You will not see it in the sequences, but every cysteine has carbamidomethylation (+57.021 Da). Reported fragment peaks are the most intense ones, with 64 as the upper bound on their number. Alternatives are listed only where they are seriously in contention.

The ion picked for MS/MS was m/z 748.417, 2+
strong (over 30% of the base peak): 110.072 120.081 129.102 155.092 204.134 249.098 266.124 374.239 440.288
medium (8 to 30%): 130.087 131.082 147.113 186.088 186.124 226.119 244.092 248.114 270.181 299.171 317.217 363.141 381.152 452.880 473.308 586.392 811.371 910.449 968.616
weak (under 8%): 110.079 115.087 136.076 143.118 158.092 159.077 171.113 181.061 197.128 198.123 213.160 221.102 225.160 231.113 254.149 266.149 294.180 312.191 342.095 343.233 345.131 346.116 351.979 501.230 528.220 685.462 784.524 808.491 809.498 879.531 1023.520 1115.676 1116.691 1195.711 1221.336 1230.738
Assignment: HQDFPSVVLVGLGK 99%
Formula: C69H110N18O19
Monoisotopic mass: 1494.8195 Da
Precursor neutral mass: 1494.819 Da
Annotation: y1 at 147.113 | y2 at 204.134 | y3 at 317.217 | y4 at 374.239 | y5 at 473.308 | y6 at 586.392 | y7 at 685.462 | y7++ at 343.233 | y8 at 784.524 | y10 at 968.616 | y11 at 1115.676 | b2 at 266.124 | b3 at 381.152 | b4 at 528.220 | b7 at 811.371 | b8 at 910.449 | b9 at 1023.520 | y1-H2O at 129.102 | y1-NH3 at 130.087 | y2-H2O at 186.124 | b2-H2O at 248.114 | b2-NH3 at 249.098 | b3-H2O at 363.141 | int GL-CO at 143.118 | int GL at 171.113 | int VL at 213.160 | int QD at 244.092 | int LVG at 270.181 | immonium H at 110.072 | immonium F at 120.081

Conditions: Sample source (organism): Homo sapiens. Fragmented using HCD.